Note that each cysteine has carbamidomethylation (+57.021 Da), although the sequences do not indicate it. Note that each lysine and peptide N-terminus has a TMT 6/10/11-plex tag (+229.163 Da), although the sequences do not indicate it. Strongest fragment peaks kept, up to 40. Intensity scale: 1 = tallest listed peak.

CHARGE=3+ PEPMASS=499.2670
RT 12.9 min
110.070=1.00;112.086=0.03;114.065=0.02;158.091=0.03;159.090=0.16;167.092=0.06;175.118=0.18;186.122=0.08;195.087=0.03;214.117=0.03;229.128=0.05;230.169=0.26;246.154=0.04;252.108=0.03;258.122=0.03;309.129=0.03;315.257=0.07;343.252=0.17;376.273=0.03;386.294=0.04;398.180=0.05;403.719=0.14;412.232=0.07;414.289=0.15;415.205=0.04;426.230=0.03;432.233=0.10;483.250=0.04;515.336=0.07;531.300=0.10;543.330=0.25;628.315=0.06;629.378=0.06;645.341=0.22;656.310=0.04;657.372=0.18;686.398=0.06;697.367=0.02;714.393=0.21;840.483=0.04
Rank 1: LAENGHNVWAR
Probability correct: 99%
PTMs: only the fixed ones
Monoisotopic mass: 1494.7894 Da
Bond coverage: 10 of 10
Measured neutral mass: 1494.779 Da
Stretches of unproven order: none
Fragment ions: 175.118 y1; 246.154 y2; 432.233 y3; 531.300 y4; 645.341 y5; 343.252 b1; 414.289 b2; 543.330 b3; 657.372 b4; 714.393 b5; 426.230 b6++; 483.250 b7++; 158.091 y1-NH3; 229.128 y2-NH3; 415.205 y3-NH3; 628.315 y5-NH3; 697.367 b5-NH3; 315.257 a1; 386.294 a2; 515.336 a3; 629.378 a4; 686.398 a5; 167.092 int(GH-CO); 186.122 int(NV-CO); 195.087 int(GH); 214.117 int(NV); 252.108 int(HN); 258.122 int(WA); 309.129 int(NGH); 110.070 immonium H; 112.086 immonium R-NH3; 159.090 immonium W; 230.169 tag ion

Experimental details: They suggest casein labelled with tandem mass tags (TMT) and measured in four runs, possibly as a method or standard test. Proteins were subjected to digestion with trypsin. MS/MS fragmentation: HCD.